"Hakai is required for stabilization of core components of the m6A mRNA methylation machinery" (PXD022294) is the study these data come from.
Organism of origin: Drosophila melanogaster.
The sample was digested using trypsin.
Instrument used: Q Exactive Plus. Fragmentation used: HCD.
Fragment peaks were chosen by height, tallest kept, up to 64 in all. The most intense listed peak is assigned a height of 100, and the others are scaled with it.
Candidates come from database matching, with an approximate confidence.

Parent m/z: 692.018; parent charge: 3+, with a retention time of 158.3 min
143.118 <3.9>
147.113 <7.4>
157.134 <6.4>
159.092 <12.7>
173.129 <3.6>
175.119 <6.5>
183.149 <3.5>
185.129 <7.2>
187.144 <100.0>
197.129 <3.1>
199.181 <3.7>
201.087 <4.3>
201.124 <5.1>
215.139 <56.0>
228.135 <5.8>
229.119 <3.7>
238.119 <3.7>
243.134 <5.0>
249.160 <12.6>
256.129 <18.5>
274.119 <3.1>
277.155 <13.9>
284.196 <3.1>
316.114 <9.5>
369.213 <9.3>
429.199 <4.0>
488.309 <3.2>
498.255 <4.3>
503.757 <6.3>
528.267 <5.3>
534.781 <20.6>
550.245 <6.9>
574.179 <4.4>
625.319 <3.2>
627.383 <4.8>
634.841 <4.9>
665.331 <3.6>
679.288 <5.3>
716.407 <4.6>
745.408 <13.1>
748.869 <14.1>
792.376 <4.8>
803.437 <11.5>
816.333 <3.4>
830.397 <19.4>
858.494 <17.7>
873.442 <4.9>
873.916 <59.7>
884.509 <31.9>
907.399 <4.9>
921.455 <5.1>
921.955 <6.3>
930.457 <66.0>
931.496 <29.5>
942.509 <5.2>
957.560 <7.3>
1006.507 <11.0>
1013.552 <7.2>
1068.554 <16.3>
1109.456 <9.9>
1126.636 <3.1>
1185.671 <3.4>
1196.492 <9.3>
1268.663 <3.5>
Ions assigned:
187.144 → a2
930.457 → y18²⁺
873.916 → y17²⁺
215.139 → b2
931.496 → y11
534.781 → y12²⁺
830.397 → y16²⁺
1068.554 → y12
748.869 → y15²⁺
803.437 → y9
185.129 → LA internal
175.119 → y1
157.134 → LA-CO internal
921.955 → y18-H2O²⁺ iso1
228.135 → GGL internal
201.124 → LS internal
921.455 → y18-H2O²⁺
634.841 → y14²⁺
716.407 → y8
173.129 → LS-CO internal
1268.663 → y14
197.129 → b2-H2O
Best match: TLLSYC(nem)SLHGASGGGLASVR
Estimated probability: 99%
Modifications: N-ethylmaleimide on C6
Chemical formula: C89H144N26O29S
Monoisotopic mass: 2073.0313 Da
Explained intensity: 60%
Cleavages seen: 10 of 19
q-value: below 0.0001
Protein: Uncharacterized protein DmX (Rbcn-3A, Q24593)
Protein's organism: Drosophila melanogaster
Measured neutral mass: 2073.032 Da
Residues the ladder does not order: T1-L2, S7-L8, G10-A11, G13-V19